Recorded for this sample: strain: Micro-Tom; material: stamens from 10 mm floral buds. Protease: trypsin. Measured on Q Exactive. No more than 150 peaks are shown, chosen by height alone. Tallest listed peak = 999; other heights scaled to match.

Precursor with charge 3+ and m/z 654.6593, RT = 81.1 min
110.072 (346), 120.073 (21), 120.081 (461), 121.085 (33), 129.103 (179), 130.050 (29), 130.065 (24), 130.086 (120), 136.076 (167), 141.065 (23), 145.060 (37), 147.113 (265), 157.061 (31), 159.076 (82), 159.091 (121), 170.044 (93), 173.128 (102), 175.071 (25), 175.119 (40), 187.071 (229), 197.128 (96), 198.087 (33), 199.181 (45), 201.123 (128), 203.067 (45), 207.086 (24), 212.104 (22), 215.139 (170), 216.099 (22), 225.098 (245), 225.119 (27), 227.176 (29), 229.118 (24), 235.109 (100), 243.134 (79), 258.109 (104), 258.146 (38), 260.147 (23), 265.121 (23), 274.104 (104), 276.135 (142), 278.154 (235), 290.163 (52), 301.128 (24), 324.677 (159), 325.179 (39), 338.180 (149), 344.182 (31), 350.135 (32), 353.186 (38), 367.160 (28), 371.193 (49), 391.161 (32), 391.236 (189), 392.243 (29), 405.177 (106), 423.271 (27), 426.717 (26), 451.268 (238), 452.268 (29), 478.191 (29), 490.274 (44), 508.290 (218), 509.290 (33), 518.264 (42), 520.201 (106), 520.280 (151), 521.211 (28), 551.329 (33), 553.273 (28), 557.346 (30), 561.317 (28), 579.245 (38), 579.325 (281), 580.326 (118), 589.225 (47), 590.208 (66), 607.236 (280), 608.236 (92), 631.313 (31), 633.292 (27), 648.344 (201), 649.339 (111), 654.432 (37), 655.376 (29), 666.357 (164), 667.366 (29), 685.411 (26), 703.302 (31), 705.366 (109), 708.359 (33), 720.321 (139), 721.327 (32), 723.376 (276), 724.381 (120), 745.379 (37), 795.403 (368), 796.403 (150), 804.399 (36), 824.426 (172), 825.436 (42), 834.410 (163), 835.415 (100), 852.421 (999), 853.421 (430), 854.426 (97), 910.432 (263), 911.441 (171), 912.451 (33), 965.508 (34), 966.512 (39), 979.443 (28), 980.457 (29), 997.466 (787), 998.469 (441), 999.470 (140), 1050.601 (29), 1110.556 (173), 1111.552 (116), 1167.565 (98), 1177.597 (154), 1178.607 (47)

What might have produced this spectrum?
HSLLGASGEISDFQEIMK [99%]

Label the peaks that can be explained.
110.072 Imm-H | 120.081 Imm-F | 121.085 Imm-F 13C | 129.103 y1-H2O | 130.086 y1-NH3 | 141.065 internal-AS-H2O | 145.060 internal-SG | 147.113 y1 | 159.076 internal-AS | 173.128 internal-SL-CO | 175.071 internal-SD-CO | 187.071 internal-GE | 198.087 internal-GAS-H2O | 199.181 internal-LL-CO | 201.123 internal-SL | 203.067 internal-SD | 207.086 b2-H2O | 215.139 internal-EI-CO | 216.099 internal-GAS | 225.098 b2 | 227.176 internal-LL | 243.134 internal-EI | 258.109 internal-QE | 274.104 internal-SGE | 276.135 internal-FQ | 278.154 y2 | 290.163 b6++ | 324.677 y5++ | 325.179 y5++ 13C | 338.180 b3 | 350.135 internal-SDF | 353.186 b8-H2O++ | 371.193 internal-QEI | 391.161 internal-DFQ | 391.236 y3 | 392.243 y3 13C | 405.177 internal-FQE | 423.271 a4 | 426.717 b9++ | 451.268 b4 | 452.268 b4 13C | 478.191 internal-SDFQ | 490.274 b5-H2O | 508.290 b5 | 509.290 b5 13C | 518.264 internal-FQEI | 520.201 internal-DFQE | 520.280 y4 | 551.329 a6 | 561.317 b6-H2O | 579.325 b6 | 580.326 b6 13C | 631.313 y5-NH3 | 648.344 y5 | 666.357 b7 | 667.366 b7 13C | 705.366 b8-H2O | 723.376 b8 | 724.381 b8 13C | 795.403 y6 | 796.403 y6 13C | 804.399 y15-NH3++ | 824.426 a9 | 825.436 a9 13C | 834.410 b9-H2O | 835.415 b9-H2O 13C | 852.421 b9 | 853.421 b9 13C | 854.426 b9 13C2 | 910.432 y7 | 911.441 y7 13C | 912.451 y7 13C2 | 965.508 b10 | 966.512 b10 13C | 979.443 y8-H2O | 980.457 y8-NH3 | 997.466 y8 | 998.469 y8 13C | 999.470 y8 13C2 | 1110.556 y9 | 1111.552 y9 13C | 1167.565 b12